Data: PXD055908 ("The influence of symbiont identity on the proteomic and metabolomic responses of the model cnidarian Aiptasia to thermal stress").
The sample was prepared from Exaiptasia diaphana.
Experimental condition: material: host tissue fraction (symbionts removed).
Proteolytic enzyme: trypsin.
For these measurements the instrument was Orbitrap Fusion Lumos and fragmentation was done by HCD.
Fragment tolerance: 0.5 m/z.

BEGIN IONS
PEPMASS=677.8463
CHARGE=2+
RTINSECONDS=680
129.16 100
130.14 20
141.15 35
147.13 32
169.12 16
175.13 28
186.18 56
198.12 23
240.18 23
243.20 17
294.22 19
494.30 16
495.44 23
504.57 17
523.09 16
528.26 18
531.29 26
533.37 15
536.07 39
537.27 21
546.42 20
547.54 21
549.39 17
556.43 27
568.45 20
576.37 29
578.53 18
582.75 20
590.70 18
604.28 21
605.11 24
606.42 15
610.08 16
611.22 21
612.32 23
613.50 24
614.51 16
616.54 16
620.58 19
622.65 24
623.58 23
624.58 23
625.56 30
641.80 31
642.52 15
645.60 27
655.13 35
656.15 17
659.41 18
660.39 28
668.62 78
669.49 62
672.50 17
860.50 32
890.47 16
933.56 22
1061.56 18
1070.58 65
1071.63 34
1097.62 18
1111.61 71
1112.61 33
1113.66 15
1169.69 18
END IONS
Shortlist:
- (+57.02)-KVHDQNPNAFK (moderate, 65%)
- K(+57.02)VHDQNPNAFK (very weak, 25%)
Measured neutral mass: 1353.678 Da
Ion assignments under the best match:
m/z 129.16: y1-H2O
m/z 147.13: y1
m/z 186.18: b1
m/z 294.22: y2
m/z 536.07: y9^2
m/z 576.37: y5
m/z 668.62: precursor-H2O^2
m/z 933.56: y8
m/z 1061.56: b9
m/z 1070.58: y9
m/z 1071.63: y9 13C
m/z 1169.69: y10